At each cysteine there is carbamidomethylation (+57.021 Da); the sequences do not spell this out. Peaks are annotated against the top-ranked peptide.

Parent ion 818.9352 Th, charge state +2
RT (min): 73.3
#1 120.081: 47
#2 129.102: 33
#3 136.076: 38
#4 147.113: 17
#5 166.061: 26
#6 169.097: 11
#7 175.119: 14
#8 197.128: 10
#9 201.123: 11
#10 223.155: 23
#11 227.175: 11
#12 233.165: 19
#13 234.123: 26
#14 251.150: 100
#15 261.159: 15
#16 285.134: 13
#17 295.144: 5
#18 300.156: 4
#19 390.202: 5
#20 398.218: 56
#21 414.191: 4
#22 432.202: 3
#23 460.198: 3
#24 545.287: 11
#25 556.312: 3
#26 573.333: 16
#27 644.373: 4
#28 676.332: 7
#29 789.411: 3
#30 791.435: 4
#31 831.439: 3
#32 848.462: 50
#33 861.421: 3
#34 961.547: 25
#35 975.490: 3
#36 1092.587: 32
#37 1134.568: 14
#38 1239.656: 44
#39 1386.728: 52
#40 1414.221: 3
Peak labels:
175.119 → y1
573.333 → y5
644.373 → y6
791.435 → y7
848.462 → y8
961.547 → y9
1092.587 → y10
1239.656 → y11
1386.728 → y12
251.150 → b2
398.218 → b3
545.287 → b4
676.332 → b5
789.411 → b6
556.312 → y5-NH3
831.439 → y8-NH3
975.490 → b8-H2O
223.155 → a2
169.097 → internal-AP
285.134 → internal-HF
295.144 → internal-FF
432.202 → internal-HFF
120.081 → immonium F
Peptide matches:
1. LHFFMIGFAPLTSR [99%]
Elemental formula: C79H117N19O17S | Monoisotopic mass: 1635.8596 Da | Precursor error: -2.3 ppm | Share of listed intensity explained: 69% | Backbone bonds with an ion: 9 of 13

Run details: Peptides were generated by digestion with trypsin. Measured on Q Exactive HF.